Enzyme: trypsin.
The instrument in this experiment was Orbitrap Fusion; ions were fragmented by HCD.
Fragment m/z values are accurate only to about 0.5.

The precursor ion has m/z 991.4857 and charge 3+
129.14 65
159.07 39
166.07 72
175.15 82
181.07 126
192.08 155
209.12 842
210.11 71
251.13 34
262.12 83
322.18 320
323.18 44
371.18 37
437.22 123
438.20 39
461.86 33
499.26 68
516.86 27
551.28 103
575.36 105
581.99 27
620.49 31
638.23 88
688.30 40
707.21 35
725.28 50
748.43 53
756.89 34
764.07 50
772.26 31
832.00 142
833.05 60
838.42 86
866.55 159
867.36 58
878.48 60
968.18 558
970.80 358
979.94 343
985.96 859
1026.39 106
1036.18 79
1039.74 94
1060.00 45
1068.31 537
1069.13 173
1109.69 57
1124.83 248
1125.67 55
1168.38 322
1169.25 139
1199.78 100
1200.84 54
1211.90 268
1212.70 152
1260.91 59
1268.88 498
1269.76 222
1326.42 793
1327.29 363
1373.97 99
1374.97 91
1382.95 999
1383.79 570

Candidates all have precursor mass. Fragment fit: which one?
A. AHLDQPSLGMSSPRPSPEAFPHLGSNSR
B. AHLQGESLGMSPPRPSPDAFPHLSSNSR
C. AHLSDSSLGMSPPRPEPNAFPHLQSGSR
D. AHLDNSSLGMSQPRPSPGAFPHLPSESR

Choice D, AHLDNSSLGMSQPRPSPGAFPHLPSESR.

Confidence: 0.99
Fragment annotation:
mz,ion
175.15,y1
181.07,a2
192.08,b2-NH3
209.12,b2
262.12,y2
322.18,b3
437.22,b4
438.20,b4 isotope
461.86,y8 2+
551.28,b5
575.36,y5
638.23,b6
688.30,y6
707.21,b7-H2O
725.28,b7
838.42,b8
866.55,y16 2+
968.18,y27 3+
1026.39,b10
1039.74,y19 2+
1068.31,y20 2+
1124.83,y21 2+
1168.38,y22 2+
1199.78,b23 2+
1211.90,y23 2+
1268.88,y24 2+
1326.42,y25 2+
1382.95,y26 2+